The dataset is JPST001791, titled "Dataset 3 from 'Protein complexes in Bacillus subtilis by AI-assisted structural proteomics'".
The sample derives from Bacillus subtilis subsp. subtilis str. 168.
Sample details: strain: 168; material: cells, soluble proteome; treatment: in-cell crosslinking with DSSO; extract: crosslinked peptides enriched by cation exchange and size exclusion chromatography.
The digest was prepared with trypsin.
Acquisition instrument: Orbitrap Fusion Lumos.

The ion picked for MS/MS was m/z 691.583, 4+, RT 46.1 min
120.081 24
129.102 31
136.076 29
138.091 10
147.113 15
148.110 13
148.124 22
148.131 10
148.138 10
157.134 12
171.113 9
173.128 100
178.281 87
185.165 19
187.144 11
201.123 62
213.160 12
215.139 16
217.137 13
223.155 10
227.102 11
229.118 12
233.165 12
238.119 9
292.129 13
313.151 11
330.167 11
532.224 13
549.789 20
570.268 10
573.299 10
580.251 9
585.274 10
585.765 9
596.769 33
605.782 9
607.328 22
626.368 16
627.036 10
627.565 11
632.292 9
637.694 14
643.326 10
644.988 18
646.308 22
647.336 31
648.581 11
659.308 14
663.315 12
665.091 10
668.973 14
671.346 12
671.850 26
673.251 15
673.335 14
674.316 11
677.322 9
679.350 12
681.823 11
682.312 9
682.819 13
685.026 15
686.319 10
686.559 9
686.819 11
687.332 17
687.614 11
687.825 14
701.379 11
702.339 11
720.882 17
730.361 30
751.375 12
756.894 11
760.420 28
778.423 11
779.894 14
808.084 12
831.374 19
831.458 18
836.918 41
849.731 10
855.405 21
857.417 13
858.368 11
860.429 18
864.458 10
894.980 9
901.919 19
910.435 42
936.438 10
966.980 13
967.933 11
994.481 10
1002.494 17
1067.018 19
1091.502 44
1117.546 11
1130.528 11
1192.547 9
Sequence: TVESDVEALM(+15.99)NVNRDNEALNSEAVK
Match probability: 99%
Alternatives: none
PTMs: oxidation on M10
Chemical formula: C112H187N33O46S
Monoisotopic mass: 2762.3029 Da
Share of listed intensity explained: 36%
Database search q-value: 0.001
Taxon: Bacillus subtilis
Residues the ladder does not order: T1-V2, S4-D5, R14-E17, N20-V24
Fragment ions:
* 129.102 = y1-H2O
* 147.113 = y1
* 173.128 = a2
* 201.123 = b2
* 330.167 = b3
* 532.224 = b5
* 644.988 = y17(3+)
* 647.336 = y6
* 673.335 = y12(2+)
* 687.332 = precursor-NH3(4+)
* 730.361 = y13(2+)
* 760.420 = y7
* 779.894 = y14(2+)
* 831.374 = b8
* 831.458 = y8
* 836.918 = y15(2+)
* 901.919 = y16-NH3(2+)
* 910.435 = y16(2+)
* 966.980 = y17(2+)
* 1002.494 = y18(2+)
* 1067.018 = y19(2+)
* 1091.502 = b10